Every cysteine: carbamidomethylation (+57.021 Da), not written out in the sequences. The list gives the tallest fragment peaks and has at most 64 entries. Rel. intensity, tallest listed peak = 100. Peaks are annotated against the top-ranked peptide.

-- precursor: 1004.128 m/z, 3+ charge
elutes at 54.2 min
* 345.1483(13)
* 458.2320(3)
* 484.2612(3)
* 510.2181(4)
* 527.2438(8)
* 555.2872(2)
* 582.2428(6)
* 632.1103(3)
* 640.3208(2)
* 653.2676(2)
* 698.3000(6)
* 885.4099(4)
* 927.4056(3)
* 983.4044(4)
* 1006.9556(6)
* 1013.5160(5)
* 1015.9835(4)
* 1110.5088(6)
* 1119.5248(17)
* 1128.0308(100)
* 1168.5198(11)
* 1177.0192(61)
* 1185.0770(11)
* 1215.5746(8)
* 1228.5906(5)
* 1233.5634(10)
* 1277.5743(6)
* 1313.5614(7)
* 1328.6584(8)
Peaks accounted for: 653.2676 is y7, 983.4044 is y10, 1313.5614 is y13, 1006.9556 is y19^2+, 1177.0192 is y22^2+, 1233.5634 is y23^2+, 555.2872 is y7-H3PO4, 1013.5160 is y11-H3PO4, 1215.5746 is y13-H3PO4, 1328.6584 is y14-H3PO4, 1128.0308 is y22-H3PO4^2+, 1168.5198 is y22-NH3^2+, 527.2438 is b5-H2O, 698.3000 is internal PQDLED
Peptide candidates:
#1 SQELSLPQDLEDTQLSDKGCLAGGGS(ph)PK	90%
Molecular formula: C121H201N34O51PS
Explained intensity: 73%
Bond coverage: 6 of 27
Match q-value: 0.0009
Taxon: Homo sapiens
Order not shown by the fragments: S1-S5, P7-D9, L10-L15, S16-K18, G19-L21, A22-K28

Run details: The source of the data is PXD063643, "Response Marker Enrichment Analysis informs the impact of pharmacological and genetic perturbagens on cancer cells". Sample organism: Homo sapiens. Conditions of this sample: strain: MV4-11; material: acute myeloid leukaemia cell line cells; health: acute myeloid leukaemia; treatment: cytarabine; dose: 2 µM; time: 2 h; extract: phosphopeptide enrichment (TiO2). For digestion, trypsin was used. Which instrument? Q Exactive.